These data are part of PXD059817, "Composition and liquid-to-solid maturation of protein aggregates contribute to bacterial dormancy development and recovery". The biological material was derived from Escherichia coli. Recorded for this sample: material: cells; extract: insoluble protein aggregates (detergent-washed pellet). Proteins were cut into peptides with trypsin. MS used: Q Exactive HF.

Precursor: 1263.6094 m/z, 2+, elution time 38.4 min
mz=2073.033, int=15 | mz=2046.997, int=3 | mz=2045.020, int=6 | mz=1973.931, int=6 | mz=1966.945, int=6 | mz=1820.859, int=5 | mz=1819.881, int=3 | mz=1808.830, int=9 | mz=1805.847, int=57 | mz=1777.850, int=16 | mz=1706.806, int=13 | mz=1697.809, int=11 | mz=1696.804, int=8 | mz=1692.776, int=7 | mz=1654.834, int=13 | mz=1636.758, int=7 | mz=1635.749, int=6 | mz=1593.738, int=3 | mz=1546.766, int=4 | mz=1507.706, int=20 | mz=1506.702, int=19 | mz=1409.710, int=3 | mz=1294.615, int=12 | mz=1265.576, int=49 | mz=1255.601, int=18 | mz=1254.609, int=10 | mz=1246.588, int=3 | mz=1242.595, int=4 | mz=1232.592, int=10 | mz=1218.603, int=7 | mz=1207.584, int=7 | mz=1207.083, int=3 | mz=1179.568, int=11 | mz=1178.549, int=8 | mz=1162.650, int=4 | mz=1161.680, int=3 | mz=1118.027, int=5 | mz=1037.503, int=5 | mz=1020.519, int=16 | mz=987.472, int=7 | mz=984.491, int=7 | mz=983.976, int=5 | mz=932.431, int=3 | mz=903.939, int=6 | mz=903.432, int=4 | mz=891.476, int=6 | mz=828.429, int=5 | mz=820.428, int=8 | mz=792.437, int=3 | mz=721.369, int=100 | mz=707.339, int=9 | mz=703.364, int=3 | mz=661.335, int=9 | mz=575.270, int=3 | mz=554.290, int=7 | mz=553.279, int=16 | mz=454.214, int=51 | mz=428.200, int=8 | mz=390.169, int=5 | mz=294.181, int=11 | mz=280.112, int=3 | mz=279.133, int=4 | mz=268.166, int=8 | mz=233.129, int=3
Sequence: LGPYEFIC[+57.0215]TGRPDEGIPAVC[+57.0215]FK (0.99)
Mods: carbamidomethylation on C8 and carbamidomethylation on C20
Calculated mass: 2525.2083 Da
Precursor mass error: -1.6 ppm
Matched intensity: 68%
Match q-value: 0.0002
Observed mass: 2525.204 Da
Order taken from the database: Y4-E5, T9-R11, P12-D13, P17-A18, F21-K22
Interpreted peaks:
| m/z | ion |
|---|---|
| 268.166 | b3 |
| 294.181 | y2 |
| 454.214 | y3 |
| 553.279 | y4 |
| 707.339 | b6 |
| 721.369 | y6 |
| 820.428 | b7 |
| 891.476 | y8 |
| 903.432 | b16 2+ |
| 903.939 | b16 2+ isotope |
| 983.976 | y17 2+ |
| 987.472 | b18 2+ |
| 1020.519 | y9 |
| 1178.549 | y20 2+ |
| 1207.083 | y21 2+ |
| 1207.584 | y21 2+ isotope |
| 1232.592 | y11 |
| 1254.609 | precursor-H2O 2+ |
| 1294.615 | b11 |
| 1506.702 | b13 |
| 1507.706 | b13 isotope |
| 1546.766 | y14 |
| 1635.749 | b14 |
| 1636.758 | b14 isotope |
| 1692.776 | b15 |
| 1706.806 | y15 |
| 1777.850 | a16 |
| 1805.847 | b16 |
| 1819.881 | y16 |
| 1966.945 | y17 |
| 1973.931 | b18 |
| 2045.020 | a19 |
| 2073.033 | b19 |